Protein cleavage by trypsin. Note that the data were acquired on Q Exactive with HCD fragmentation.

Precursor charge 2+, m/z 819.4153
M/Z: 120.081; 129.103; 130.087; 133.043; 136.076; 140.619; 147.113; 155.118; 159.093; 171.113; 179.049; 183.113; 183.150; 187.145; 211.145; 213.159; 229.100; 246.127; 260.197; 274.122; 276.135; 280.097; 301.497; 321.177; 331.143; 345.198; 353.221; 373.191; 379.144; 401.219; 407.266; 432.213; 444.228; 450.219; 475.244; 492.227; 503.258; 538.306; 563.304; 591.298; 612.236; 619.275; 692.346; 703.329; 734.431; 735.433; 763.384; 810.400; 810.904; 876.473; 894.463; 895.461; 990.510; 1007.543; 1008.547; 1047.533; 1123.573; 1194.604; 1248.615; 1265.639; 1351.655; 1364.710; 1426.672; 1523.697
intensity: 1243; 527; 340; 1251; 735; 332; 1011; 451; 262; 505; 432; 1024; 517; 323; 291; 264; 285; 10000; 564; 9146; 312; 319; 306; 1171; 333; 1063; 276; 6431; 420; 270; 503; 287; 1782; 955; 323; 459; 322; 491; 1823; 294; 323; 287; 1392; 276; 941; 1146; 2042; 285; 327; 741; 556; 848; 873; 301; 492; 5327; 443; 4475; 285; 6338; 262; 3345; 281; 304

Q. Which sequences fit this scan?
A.
1. C(cam)LVAFGNLAELESSK (near certain)

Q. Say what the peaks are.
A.
mz,ion
120.081,immonium F
129.103,y1-H2O
130.087,y1-NH3
133.043,a1
147.113,y1
171.113,internal VA
213.159,internal LV
246.127,a2
274.122,b2
276.135,internal AFG
321.177,y3
345.198,a3
373.191,b3
432.213,y4-H2O
444.228,b4
450.219,y4
563.304,y5
591.298,b5
692.346,y6
763.384,y7
810.904,parent-NH3^2+
876.473,y8
990.510,y9
1047.533,y10
1194.604,y11
1248.615,y12-NH3
1265.639,y12
1364.710,y13